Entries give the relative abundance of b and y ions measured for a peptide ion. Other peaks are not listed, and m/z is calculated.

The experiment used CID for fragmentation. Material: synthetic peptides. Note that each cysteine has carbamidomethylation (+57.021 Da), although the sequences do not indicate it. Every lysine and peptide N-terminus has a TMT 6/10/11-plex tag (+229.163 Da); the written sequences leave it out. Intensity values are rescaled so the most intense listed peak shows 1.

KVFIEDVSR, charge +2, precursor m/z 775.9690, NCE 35
[262.15,0.02] y2
[361.22,0.64] y3
[473.83,0.05] b4++
[476.25,0.30] y4
[538.35,0.09] b5++
[587.43,0.28] b1
[595.86,0.61] b6++
[605.29,0.06] y5
[645.40,0.18] b7++
[686.50,0.13] b2
[688.91,0.17] b8++
[718.37,0.07] y6
[833.56,0.09] b3
[865.44,0.13] y7
[946.65,0.11] b4
[964.51,0.22] y8
[1075.69,0.30] b5
[1190.72,1.00] b6
[1289.79,0.07] b7
[1376.82,0.14] b8

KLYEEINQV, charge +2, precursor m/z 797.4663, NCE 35
[360.19,0.03] y3
[496.81,0.18] b4++
[561.33,0.66] b5++
[587.43,0.09] b1
[617.88,0.33] b6++
[674.90,0.61] b7++
[700.51,0.07] b2
[731.36,0.08] y6
[738.93,1.00] b8++
[863.58,0.08] b3
[992.62,0.11] b4
[1007.50,0.01] y8
[1121.66,0.19] b5
[1234.74,0.26] b6
[1348.79,0.14] b7

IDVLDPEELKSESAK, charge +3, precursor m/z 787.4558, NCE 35
[343.25,0.20] b1
[376.28,0.14] y1
[447.31,0.07] y2
[458.28,1.00] b2
[534.34,0.28] y3
[554.34,0.15] y6++
[557.35,0.42] b3
[610.88,0.51] y7++
[663.39,0.10] y4
[670.43,0.45] b4
[675.41,0.34] y8++
[739.93,0.03] y9++
[750.42,0.33] y5
[805.97,0.17] b10++
[845.97,0.18] y11++
[849.49,0.03] b11++
[902.51,0.18] y12++
[914.01,0.13] b12++
[952.04,0.29] y13++
[957.53,0.07] b13++
[993.05,0.04] b14++
[1009.56,0.32] y14++
[1011.56,0.08] b7
[1107.68,0.07] y6
[1140.60,0.07] b8
[1220.76,0.03] y7
[1253.68,0.02] b9
[1349.80,0.01] y8
[1575.90,0.03] y10

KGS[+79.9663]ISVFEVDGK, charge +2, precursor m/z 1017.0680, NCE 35
[376.28,0.04] y1
[433.30,0.16] y2
[548.32,0.02] y3
[587.43,0.03] b1
[629.35,0.03] b7++
[644.45,0.02] b2
[647.39,0.03] y4
[743.41,0.11] b9++
[776.44,0.02] y5
[800.92,0.02] b10++
[811.45,0.02] b3
[829.43,0.20] b11++
[923.50,1.00] y6
[1109.60,0.04] y8
[1110.63,0.02] b6
[1222.69,0.04] y9
[1257.70,0.01] b7
[1386.74,0.01] b8
[1485.81,0.01] b9
[1600.84,0.08] b10
[1657.86,0.01] b11

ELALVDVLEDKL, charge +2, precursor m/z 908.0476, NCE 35
[359.21,0.29] b1
[472.30,0.34] b2
[473.29,0.07] y6++
[489.36,0.95] y2
[543.33,0.64] b3
[604.39,0.21] y3
[656.42,0.70] b4
[728.94,0.02] y11++
[733.43,0.28] y4
[755.49,0.49] b5
[842.50,0.42] b11++
[846.51,0.37] y5
[870.51,1.00] b6
[945.58,0.72] y6
[969.58,0.36] b7
[1060.61,0.66] y7
[1082.67,0.21] b8
[1159.68,0.51] y8
[1211.71,0.16] b9
[1272.76,0.36] y9
[1326.74,0.62] b10
[1343.80,0.28] y10
[1456.88,0.18] y11